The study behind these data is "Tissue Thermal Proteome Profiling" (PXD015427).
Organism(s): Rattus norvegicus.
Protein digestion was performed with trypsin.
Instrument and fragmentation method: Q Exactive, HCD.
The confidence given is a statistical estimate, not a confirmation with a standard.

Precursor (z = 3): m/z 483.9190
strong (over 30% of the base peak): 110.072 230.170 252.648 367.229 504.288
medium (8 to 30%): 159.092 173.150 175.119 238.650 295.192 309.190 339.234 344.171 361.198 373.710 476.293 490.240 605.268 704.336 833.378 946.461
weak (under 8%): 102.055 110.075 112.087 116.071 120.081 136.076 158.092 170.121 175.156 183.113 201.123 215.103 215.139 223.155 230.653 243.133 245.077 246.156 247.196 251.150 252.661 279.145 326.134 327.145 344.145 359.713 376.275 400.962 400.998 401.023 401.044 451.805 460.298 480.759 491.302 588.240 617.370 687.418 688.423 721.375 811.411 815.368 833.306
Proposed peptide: [+229.1629]-HHLEVDEWR
Posterior probability: 99%
Molecular formula: C62[13C]4H97N18[15N]O18
Matched intensity: 84%
Bonds covered: 8 of 8
Observed mass: 1448.735 Da
Order not shown by the fragments: none
Fragment ions:
m/z 102.055: immonium E
m/z 110.072: immonium H
m/z 112.087: immonium R-NH3
m/z 158.092: y1-NH3
m/z 159.092: immonium W
m/z 175.119: y1
m/z 215.103: internal-VD
m/z 215.139: internal-LE-CO
m/z 223.155: internal-HL-CO
m/z 230.170: tag ion
m/z 243.133: internal-LE
m/z 245.077: internal-DE
m/z 251.150: internal-HL
m/z 252.648: b2++
m/z 309.190: b3++
m/z 326.134: internal-EVD-H2O
m/z 339.234: a1
m/z 344.145: internal-EVD
m/z 344.171: y2-NH3
m/z 361.198: y2
m/z 367.229: b1
m/z 373.710: b4++
m/z 476.293: a2
m/z 480.759: b6++
m/z 490.240: y3
m/z 504.288: b2
m/z 588.240: y4-NH3
m/z 605.268: y4
m/z 617.370: b3
m/z 704.336: y5
m/z 815.368: y6-H2O
m/z 833.378: y6
m/z 946.461: y7